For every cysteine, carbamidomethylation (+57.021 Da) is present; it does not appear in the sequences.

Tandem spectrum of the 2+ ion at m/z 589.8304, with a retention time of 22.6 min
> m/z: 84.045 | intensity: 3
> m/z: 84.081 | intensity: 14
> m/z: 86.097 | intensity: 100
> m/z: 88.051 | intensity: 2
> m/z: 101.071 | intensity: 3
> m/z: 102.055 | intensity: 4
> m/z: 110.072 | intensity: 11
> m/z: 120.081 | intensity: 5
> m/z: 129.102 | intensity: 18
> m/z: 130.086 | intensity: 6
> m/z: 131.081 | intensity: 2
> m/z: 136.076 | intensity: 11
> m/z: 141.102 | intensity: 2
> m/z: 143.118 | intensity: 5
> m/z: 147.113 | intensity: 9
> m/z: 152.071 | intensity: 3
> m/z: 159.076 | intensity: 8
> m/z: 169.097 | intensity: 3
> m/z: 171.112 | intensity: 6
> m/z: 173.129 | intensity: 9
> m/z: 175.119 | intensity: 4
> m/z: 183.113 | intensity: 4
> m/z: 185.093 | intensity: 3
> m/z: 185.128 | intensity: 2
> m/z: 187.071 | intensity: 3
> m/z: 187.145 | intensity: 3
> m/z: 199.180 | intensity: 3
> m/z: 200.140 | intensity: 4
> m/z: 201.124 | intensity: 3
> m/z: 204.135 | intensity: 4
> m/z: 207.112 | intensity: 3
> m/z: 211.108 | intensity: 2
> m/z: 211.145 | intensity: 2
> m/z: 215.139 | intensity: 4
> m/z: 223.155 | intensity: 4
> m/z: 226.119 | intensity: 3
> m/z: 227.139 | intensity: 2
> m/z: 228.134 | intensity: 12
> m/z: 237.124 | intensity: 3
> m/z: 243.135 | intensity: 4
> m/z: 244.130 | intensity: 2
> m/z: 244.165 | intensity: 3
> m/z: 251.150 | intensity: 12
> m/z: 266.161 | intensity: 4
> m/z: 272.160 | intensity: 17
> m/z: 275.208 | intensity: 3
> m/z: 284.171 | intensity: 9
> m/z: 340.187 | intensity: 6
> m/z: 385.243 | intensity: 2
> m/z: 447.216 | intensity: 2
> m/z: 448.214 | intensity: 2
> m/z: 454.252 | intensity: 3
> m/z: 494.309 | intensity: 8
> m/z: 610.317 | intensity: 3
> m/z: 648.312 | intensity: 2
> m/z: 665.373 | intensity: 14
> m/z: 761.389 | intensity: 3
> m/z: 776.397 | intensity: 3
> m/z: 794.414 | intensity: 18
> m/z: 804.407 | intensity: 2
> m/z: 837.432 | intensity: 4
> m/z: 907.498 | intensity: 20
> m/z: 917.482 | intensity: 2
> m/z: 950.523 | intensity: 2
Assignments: 147.113 [y1 +K], 284.171 [y2 +H], 494.309 [y4 +PL], 665.373 [y6 +GN], 794.414 [y7 +E], 907.498 [y8 +L], 454.252 [y8(2+)], 159.076 [b2 +TG], 272.160 [b3 +I], 385.243 [b4 +L], 129.102 [y1-H2O], 130.086 [y1-NH3], 266.161 [y2-H2O], 776.397 [y7-H2O], 131.081 [a2], 244.165 [a3], 143.118 [GI-CO internal], 171.112 [GI internal], 187.071 [EG internal], 211.145 [PL internal], 215.139 [LE-CO internal], 223.155 [LH-CO internal], 243.135 [LE internal], 251.150 [LH internal], 84.045 [E-H2O immonium], 84.081 [K-NH3 immonium], 86.097 [L/I immonium], 102.055 [E immonium], 110.072 [H immonium]
Peptide: TGILEGNPLHK
Certainty: 0.99
Chemical formula: C52H87N15O16
Cleavages seen: 7 of 10
Source protein: Uncharacterized protein (HMP0721_1535, E6MHQ0)
Order not shown by the fragments: T1-G2, G6-N7, P8-L9

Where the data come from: Species in the dataset: Anaerostipes caccae and Pseudoramibacter alactolyticus. The sample: material: cells; time: mid-exponential phase. The proteins had been digested by trypsin. Instrument used: Q Exactive. Fragmentation used: HCD.